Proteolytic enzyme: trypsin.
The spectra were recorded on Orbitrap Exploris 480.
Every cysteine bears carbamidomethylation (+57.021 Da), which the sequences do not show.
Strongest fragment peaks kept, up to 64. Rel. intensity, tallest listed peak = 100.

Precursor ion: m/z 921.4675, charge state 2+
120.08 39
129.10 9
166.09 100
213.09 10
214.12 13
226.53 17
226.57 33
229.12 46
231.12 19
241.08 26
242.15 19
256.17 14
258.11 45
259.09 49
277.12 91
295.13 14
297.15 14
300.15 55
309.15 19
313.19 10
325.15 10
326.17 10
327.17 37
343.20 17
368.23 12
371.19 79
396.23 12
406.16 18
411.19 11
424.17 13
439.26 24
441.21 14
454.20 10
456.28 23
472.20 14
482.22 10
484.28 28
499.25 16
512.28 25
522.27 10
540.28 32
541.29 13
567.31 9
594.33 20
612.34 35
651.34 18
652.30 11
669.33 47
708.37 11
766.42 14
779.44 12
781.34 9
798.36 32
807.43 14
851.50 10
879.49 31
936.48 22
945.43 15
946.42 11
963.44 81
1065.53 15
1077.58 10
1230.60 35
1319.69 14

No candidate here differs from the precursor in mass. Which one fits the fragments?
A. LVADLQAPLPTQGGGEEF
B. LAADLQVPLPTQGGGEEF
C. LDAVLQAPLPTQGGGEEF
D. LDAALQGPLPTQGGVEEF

Option: D; peptide: LDAALQGPLPTQGGVEEF.

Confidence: 0.99
Assigned peaks:
m/z 120.08: immonium F
m/z 166.09: y1
m/z 214.12: int(GGV)
m/z 229.12: b2
m/z 241.08: int(EE-H2O)
m/z 242.15: int(LQ)
m/z 256.17: int(AAL)
m/z 258.11: int(DAA)
m/z 259.09: int(EE)
m/z 277.12: y2-H2O
m/z 295.13: y2
m/z 300.15: b3
m/z 309.15: int(PTQ-H2O)
m/z 313.19: int(ALQ)
m/z 327.17: int(PTQ)
m/z 371.19: b4
m/z 406.16: y3-H2O
m/z 424.17: y3
m/z 456.28: a5
m/z 484.28: b5
m/z 540.28: int(PTQGGV)
m/z 594.33: b6-H2O
m/z 612.34: b6
m/z 766.42: b8
m/z 851.50: a9
m/z 879.49: b9
m/z 945.43: y9-H2O
m/z 946.42: y9-NH3
m/z 963.44: y9
m/z 1230.60: y12
m/z 1319.69: b14